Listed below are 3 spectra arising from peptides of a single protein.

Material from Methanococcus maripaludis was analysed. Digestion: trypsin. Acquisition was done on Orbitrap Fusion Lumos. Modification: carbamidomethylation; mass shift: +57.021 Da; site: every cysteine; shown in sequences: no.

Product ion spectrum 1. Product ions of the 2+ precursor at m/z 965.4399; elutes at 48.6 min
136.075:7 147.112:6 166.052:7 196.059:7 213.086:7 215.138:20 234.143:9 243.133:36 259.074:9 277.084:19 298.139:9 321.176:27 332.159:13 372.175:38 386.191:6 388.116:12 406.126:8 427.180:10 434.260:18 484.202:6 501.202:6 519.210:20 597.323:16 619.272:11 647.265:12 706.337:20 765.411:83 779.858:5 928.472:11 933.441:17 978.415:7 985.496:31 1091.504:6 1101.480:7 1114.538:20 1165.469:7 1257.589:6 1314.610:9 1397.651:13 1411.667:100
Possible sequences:
1) LEEM(+15.99)PGE(+14.02)EGYPAYLSSK	90%
Ion assignments: 147.112 is y1; 234.143 is y2; 321.176 is y3; 434.260 is y4; 597.323 is y5; 765.411 is y7; 928.472 is y8; 985.496 is y9; 1114.538 is y10; 1257.589 is y11; 1314.610 is y12; 1411.667 is y13; 706.337 is y13^2; 779.858 is y14^2; 243.133 is b2; 372.175 is b3; 519.210 is b4; 1165.469 is b10; 501.202 is b4-18; 215.138 is a2; 933.441 is precursor-64^2; 259.074 is int EM(+15.99)-18; 277.084 is int EM(+15.99); 298.139 is int PGE(+14.02); 332.159 is int YPA; 388.116 is int EEM(+15.99)-18; 406.126 is int EEM(+15.99); 427.180 is int PGE(+14.02)E; 484.202 is int PGE(+14.02)EG; 647.265 is int PGE(+14.02)EGY; 136.075 is Y immonium

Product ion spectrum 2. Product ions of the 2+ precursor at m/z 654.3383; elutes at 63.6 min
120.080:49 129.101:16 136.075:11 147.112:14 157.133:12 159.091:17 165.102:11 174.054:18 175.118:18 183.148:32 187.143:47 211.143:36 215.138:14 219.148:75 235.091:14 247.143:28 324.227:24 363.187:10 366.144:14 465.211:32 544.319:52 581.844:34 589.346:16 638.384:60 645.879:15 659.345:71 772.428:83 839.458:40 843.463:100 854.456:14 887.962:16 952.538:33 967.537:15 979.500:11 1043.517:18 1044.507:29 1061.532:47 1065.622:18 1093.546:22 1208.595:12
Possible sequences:
1) VFW(+31.99)ALDANLAR	90%
Ion assignments: 175.118 is y1; 544.319 is y5; 659.345 is y6; 772.428 is y7; 843.463 is y8; 1061.532 is y9; 1208.595 is y10; 247.143 is b2; 465.211 is b3; 1043.517 is y9-18; 1044.507 is b9-18; 219.148 is a2; 366.144 is int FW(+31.99); 120.080 is F immonium; 159.091 is W immonium

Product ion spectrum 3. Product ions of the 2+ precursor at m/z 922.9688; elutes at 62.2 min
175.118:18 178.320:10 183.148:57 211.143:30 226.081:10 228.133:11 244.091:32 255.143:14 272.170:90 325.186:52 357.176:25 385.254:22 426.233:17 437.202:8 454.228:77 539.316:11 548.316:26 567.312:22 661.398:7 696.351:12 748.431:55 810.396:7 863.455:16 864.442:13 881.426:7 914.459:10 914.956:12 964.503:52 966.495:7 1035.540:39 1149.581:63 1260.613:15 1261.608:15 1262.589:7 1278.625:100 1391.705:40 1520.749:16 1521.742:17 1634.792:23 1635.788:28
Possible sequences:
1) PLNEIENATDSIYIPR	99%
Ion assignments: 175.118 is y1; 272.170 is y2; 385.254 is y3; 548.316 is y4; 661.398 is y5; 748.431 is y6; 863.455 is y7; 964.503 is y8; 1035.540 is y9; 1149.581 is y10; 1278.625 is y11; 1391.705 is y12; 1520.749 is y13; 1634.792 is y14; 211.143 is b2; 325.186 is b3; 454.228 is b4; 567.312 is b5; 696.351 is b6; 810.396 is b7; 881.426 is b8; 255.143 is y2-17; 1260.613 is y11-18; 1261.608 is y11-17; 437.202 is b4-17; 183.148 is a2; 426.233 is a4; 539.316 is a5; 914.459 is precursor-17^2; 226.081 is int NE-18; 228.133 is int LN; 244.091 is int NE; 357.176 is int LNE; 914.956 is precursor-17^2 M+1; 1521.742 is y13 M+1; 1635.788 is y14 M+1

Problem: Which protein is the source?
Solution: A-type ATP synthase subunit A (atpA, Q6LYE7).

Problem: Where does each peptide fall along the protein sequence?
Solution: PLNEIENATDSIYIPR (90-105), LEEMPGEEGYPAYLSSK (345-361), VFWALDANLAR (411-421).

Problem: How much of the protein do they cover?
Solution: 44 of its 586 residues (8%).